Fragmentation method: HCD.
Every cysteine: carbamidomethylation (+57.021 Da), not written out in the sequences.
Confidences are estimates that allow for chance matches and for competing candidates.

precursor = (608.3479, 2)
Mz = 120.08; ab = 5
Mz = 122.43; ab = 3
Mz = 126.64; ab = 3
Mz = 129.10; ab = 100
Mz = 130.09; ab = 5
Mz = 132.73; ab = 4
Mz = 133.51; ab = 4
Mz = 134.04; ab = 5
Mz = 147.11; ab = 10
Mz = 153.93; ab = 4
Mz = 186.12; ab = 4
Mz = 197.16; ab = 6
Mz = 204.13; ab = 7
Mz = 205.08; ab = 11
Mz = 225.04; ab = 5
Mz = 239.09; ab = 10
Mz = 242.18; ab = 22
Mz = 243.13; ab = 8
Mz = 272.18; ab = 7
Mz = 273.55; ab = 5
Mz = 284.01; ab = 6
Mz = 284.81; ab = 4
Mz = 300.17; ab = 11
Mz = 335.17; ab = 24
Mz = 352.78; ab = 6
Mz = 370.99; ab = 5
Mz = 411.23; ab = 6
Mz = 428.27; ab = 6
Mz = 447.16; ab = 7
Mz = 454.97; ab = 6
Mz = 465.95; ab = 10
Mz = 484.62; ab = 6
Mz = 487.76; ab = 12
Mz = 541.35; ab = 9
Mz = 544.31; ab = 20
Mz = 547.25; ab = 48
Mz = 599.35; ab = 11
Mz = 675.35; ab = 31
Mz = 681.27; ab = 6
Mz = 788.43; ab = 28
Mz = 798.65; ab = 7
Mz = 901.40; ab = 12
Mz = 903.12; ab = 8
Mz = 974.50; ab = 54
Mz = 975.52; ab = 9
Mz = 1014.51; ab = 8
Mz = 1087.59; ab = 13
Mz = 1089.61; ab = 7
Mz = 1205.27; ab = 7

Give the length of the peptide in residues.
Peptide length = 10 residues.

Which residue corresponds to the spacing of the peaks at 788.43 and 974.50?
The step is 186.07; tryptophan (W) has residue mass 186.08 and matches it.

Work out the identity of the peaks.
y1 +K = 147.11 | y2 +G = 204.13 | y3 +M = 335.17 | y5 +PD = 547.25 | y6 +K = 675.35 | y7 +L = 788.43 | y8 +W = 974.50 | y8(2+) = 487.76 | y9 +L = 1087.59 | y9(2+) = 544.31 | b2 +KL = 242.18 | b3 +W = 428.27 | b4 +L = 541.35 | y1-H2O = 129.10 | y1-NH3 = 130.09 | y2-H2O = 186.12 | b3-NH3 = 411.23 | prec-H2O(2+) = 599.35 | int LW-CO = 272.18 | int LW = 300.17

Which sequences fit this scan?
1. KLWLKPDMGK - confident